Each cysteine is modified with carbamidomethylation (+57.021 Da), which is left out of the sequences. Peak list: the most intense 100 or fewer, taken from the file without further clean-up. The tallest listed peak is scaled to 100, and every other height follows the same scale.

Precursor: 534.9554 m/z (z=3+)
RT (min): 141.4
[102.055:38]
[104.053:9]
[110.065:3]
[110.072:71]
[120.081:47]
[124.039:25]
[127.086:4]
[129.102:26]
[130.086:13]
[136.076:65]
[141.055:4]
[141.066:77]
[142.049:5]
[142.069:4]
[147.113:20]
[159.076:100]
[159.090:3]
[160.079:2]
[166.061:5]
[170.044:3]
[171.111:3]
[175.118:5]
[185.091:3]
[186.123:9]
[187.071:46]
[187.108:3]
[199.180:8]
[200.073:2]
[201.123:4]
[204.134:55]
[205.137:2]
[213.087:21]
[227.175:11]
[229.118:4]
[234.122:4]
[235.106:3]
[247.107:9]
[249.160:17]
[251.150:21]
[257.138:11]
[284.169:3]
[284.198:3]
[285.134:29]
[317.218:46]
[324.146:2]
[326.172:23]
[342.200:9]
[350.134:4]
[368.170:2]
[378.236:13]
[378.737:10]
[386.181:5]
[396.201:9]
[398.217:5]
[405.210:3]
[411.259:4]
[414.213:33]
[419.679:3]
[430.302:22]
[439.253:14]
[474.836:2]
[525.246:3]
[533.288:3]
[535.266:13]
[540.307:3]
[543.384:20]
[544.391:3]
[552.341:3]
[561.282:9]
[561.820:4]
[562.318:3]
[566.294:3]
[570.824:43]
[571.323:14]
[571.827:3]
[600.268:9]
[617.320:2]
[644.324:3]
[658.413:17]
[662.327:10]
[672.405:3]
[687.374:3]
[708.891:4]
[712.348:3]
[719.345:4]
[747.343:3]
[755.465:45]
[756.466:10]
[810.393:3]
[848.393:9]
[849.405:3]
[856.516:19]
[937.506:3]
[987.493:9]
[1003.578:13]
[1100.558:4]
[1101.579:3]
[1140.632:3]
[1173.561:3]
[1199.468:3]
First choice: GEYIHFTPDLLLGK
How sure: 0.99
Close rivals: -
Modified residues: none | Elemental formula: C76H115N17O21 | Calculated mass: 1601.8453 Da | Precursor mass error: -0.6 ppm | Matched intensity: 78% | From protein: Calcium-activated chloride channel regulator 4 (CLCA4, Q14CN2) | Location: 128-141 | Organism: Homo sapiens | Residues the ladder does not order: G1-E2
Annotated peaks: {"147.11": "y1", "204.13": "y2", "317.22": "y3", "430.30": "y4", "543.38": "y5", "658.41": "y6", "755.47": "y7", "378.24": "y7²⁺", "856.52": "y8", "1003.58": "y9", "1140.63": "y10", "570.82": "y10²⁺", "708.89": "y12²⁺", "187.07": "b2", "350.13": "b3", "747.34": "b6", "848.39": "b7", "1173.56": "b10", "129.10": "y1-H2O", "130.09": "y1-NH3", "186.12": "y2-H2O", "187.11": "y2-NH3", "561.82": "y10-H2O²⁺", "159.08": "a2", "719.35": "a6", "171.11": "internal-LG", "185.09": "internal-PD-CO", "199.18": "internal-LL-CO", "201.12": "internal-DL-CO", "213.09": "internal-PD", "227.18": "internal-LL", "229.12": "internal-DL", "251.15": "internal-IH", "257.14": "internal-HF-CO", "284.20": "internal-LLG", "285.13": "internal-HF", "326.17": "internal-PDL", "342.20": "internal-DLL", "368.17": "internal-HFT-H2O", "386.18": "internal-HFT", "398.22": "internal-IHF", "414.21": "internal-YIH", "439.25": "internal-PDLL", "552.34": "internal-PDLLL", "561.28": "internal-YIHF", "102.06": "imm. E", "110.07": "imm. H", "120.08": "imm. F", "136.08": "imm. Y", "160.08": "a2+i", "205.14": "y2+i", "378.74": "y7²⁺+i", "544.39": "y5+i", "562.32": "y10-H2O²⁺+i", "571.32": "y10²⁺+i", "571.83": "y10²⁺+2i", "756.47": "y7+i"}

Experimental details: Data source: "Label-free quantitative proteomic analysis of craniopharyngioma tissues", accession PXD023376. The sample comes from Homo sapiens. Sample details: material: tumor tissue; clinical group: adamantinomatous craniopharyngioma. Enzymatic digestion was performed using trypsin. Mass spectrometer: Q Exactive Plus. Fragmentation method: HCD.